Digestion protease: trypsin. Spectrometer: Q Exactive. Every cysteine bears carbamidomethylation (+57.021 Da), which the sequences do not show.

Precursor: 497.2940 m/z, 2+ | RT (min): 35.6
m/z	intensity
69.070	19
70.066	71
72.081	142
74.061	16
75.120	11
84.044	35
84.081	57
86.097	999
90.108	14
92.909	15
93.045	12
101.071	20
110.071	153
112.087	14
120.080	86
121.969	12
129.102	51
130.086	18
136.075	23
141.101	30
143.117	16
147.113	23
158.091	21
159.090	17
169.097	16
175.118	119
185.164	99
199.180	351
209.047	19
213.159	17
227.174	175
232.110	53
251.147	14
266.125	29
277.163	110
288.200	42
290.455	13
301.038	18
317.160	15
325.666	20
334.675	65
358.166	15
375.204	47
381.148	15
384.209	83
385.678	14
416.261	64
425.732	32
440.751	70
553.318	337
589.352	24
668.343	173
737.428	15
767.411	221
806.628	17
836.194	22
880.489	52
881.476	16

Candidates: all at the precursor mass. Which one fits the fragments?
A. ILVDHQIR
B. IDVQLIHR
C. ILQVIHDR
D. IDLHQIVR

A, which is ILVDHQIR.

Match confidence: firm
Fragment ions:
immonium V 72.081
immonium Q-NH3 84.044
immonium L/I 86.097
immonium Q 101.071
immonium H 110.071
immonium R-NH3 112.087
y1-NH3 158.091
y1 175.118
internal LV-CO 185.164
a2 199.180
internal LV 213.159
b2 227.174
internal HQ 266.125
y4++ 277.163
y2 288.200
y5++ 334.675
y6-H2O++ 375.204
internal DHQ 381.148
y6++ 384.209
y3 416.261
y7++ 440.751
y4 553.318
y5 668.343
y6 767.411
y7 880.489